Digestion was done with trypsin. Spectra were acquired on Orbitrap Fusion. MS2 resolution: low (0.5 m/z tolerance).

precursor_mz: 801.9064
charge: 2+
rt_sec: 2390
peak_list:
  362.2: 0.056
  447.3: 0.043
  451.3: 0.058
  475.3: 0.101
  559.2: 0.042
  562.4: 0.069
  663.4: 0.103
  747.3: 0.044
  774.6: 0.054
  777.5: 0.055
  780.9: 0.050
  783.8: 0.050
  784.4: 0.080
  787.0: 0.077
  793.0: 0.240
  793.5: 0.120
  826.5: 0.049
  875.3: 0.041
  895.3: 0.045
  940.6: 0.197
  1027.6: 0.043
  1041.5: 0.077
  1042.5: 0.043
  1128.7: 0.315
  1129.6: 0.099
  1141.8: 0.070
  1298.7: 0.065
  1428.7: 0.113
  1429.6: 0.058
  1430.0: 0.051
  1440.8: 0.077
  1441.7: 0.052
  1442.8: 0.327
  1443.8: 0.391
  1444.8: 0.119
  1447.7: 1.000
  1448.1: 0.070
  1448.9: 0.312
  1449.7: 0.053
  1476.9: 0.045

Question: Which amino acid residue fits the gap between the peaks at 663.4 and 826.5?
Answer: The residue matching the gap of 163.1 is tyrosine (Y), residue mass 163.1.

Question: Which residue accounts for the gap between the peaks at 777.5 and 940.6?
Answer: Taking the difference yields 163.1, in agreement with tyrosine (Y), residue mass 163.1.

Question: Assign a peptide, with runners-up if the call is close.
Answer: [TMTpro]-GISSQYSNTGER (99%)

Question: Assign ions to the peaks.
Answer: 663.4 [y6] | 826.5 [y7] | 1041.5 [y9] | 1128.7 [y10] | 362.2 [b1] | 475.3 [b2] | 562.4 [b3] | 777.5 [b5] | 940.6 [b6] | 1027.6 [b7] | 1141.8 [b8] | 1428.7 [b11] | 447.3 [a2] | 793.0 [precursor-18^2] | 1042.5 [y9 iso1] | 1129.6 [y10 iso1] | 1429.6 [b11 iso1]

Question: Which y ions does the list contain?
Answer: y6, y7, y9 and y10.

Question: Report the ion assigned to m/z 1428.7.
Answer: That's b11 at m/z 1428.7, in other words the first 11 residues (GISSQYSNTGE), charge 1+.